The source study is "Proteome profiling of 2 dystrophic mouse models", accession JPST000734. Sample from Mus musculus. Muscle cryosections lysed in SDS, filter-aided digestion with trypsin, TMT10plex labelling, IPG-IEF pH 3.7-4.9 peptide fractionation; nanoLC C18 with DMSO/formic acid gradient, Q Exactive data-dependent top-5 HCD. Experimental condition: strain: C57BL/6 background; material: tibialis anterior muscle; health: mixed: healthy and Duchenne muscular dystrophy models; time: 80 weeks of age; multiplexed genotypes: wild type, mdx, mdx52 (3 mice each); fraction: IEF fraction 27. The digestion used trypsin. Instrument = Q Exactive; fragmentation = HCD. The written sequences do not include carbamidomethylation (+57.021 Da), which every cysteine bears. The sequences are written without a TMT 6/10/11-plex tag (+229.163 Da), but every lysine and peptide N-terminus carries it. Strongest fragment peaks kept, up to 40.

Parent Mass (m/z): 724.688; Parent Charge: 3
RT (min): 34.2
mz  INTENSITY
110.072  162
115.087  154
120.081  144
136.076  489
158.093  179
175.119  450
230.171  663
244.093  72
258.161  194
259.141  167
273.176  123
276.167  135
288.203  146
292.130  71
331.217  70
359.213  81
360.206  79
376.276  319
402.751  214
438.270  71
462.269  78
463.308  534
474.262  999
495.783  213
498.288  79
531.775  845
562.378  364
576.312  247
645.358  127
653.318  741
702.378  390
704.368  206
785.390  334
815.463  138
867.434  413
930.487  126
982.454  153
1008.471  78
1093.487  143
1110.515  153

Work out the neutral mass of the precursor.
Result 2171.042 Da; calc: (m/z − 1.00728) × 3.

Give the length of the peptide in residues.
16 amino acid residues.

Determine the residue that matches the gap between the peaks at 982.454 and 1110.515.
Observed difference: 128.061. Matching residue: glutamine (Q). Residue mass: 128.059.

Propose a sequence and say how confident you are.
1. ERFGIDDQDYQNSVTR (almost certain, 99%)

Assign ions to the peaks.
Imm-F 120.081, Imm-Y 136.076, y1-NH3 158.093, y1 175.119, intact tag 230.171, int(DQ) 244.093, b2(2+) 258.161, y2-NH3 259.141, y2 276.167, int(YQ) 292.130, a1 331.217, b1 359.213, b4(2+) 360.206, y4 462.269, b6(2+) 474.262, b2-NH3 498.288, b7(2+) 531.775, y5 576.312, b3-NH3 645.358, b9(2+) 653.318, b4-NH3 702.378, y6 704.368, b5-NH3 815.463, y7 867.434, b6-NH3 930.487, y8 982.454, y9-NH3 1093.487, y9 1110.515

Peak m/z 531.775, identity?
m/z 531.775 corresponds to b7(2+), i.e. the first 7 residues (ERFGIDD), charge 2+.

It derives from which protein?
Phosphatidylinositol 5-phosphate 4-kinase type-2 beta (Pip4k2b, Q80XI4), residues 108 to 123.

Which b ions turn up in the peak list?
b1, b2, b4, b6, b7 and b9.